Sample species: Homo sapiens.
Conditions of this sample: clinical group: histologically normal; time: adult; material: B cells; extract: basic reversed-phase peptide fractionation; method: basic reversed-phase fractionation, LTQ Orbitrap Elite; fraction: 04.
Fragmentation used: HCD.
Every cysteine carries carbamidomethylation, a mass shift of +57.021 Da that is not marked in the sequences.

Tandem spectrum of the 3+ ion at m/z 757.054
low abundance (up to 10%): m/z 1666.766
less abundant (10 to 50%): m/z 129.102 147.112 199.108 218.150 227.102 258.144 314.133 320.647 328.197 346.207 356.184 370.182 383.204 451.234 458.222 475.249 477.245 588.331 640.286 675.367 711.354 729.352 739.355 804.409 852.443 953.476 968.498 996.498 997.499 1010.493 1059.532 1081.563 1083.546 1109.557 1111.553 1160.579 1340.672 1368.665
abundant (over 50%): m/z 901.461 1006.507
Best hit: SGIPERPCVLTGTPESIEQAK
How sure: 0.99
Could also be: none in contention
Formula: C96H161N27O34S | Calculated mass: 2268.1420 Da | Backbone bonds with an ion: 12 of 20 | Organism: Homo sapiens | Order not fixed by the main ion series: S1-I3, P4-V9, G12-T13
Ions assigned: 129.102 is y(1)-H2O; 147.112 is y(1); 199.108 is internal TP; 218.150 is y(2); 227.102 is internal PE; 258.144 is b(3); 314.133 is internal PES; 328.197 is y(3)-H2O; 346.207 is y(3); 383.204 is internal PER; 451.234 is y(8) 2+; 458.222 is y(4)-NH3; 475.249 is y(4); 588.331 is y(5); 640.286 is internal PERPC; 675.367 is y(6); 739.355 is internal PERPCV; 804.409 is y(7); 901.461 is y(8); 953.476 is b(18)-H2O 2+; 968.498 is a(9); 996.498 is b(9); 997.499 is y(18)-H2O 2+; 1006.507 is y(18) 2+; 1059.532 is y(10); 1109.557 is b(10); 1160.579 is y(11)